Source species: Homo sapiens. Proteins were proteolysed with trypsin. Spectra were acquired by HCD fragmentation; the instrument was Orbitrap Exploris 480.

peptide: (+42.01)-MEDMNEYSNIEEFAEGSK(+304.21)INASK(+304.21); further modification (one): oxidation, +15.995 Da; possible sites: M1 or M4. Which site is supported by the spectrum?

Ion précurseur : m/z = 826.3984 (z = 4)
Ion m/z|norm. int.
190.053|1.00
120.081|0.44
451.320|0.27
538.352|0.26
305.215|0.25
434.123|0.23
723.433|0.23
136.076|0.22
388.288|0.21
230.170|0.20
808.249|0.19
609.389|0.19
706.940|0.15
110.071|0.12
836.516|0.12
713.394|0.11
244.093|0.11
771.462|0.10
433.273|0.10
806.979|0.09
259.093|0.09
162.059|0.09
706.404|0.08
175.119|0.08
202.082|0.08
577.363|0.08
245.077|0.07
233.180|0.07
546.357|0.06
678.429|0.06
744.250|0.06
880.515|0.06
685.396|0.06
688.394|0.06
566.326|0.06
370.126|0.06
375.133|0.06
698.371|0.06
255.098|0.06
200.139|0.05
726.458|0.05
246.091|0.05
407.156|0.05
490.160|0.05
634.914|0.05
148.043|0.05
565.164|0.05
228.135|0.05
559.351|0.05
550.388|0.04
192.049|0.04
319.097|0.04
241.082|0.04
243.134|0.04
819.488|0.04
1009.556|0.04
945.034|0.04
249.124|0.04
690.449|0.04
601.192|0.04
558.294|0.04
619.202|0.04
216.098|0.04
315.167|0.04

The site is M1, and the peptide is written (+42.01)-M(+15.99)EDMNEYSNIEEFAEGSK(+304.21)INASK(+304.21). The assignment to M1 agrees with b1 at 190.053, b2 at 319.097 and b3 at 434.123, while the assignment to M4 does not.

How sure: 0.99
Peak annotations: 120.081 Imm-F, 136.076 Imm-Y, 162.059 a1, 190.053 b1, 200.139 internal NI-CO, 202.082 internal SN, 216.098 internal NE-CO, 228.135 internal NI, 241.082 internal EE-H2O, 243.134 internal IE, 244.093 internal NE, 245.077 internal ED, 246.091 internal MN, 255.098 b2-CH4SO, 259.093 internal EE, 305.215 intact tag, 315.167 internal SNI, 319.097 b2, 370.126 b3-CH4SO, 375.133 internal MNE, 407.156 internal NEY, 434.123 b3, 451.320 y1, 490.160 internal EDMN, 538.352 y2, 559.351 internal GSK(+304.21)-H2O, 565.164 b4, 577.363 internal GSK(+304.21), 609.389 y3, 634.914 y6(2+), 678.429 y7(2+), 690.449 internal GSK(+304.21)I, 706.404 y4-NH3, 706.940 y8(2+), 723.433 y4, 744.250 b6-CH4SO, 771.462 y9(2+), 806.979 y10(2+), 808.249 b6, 819.488 y5-NH3, 836.516 y5, 880.515 y11(2+), 945.034 y12(2+), 1009.556 y13(2+)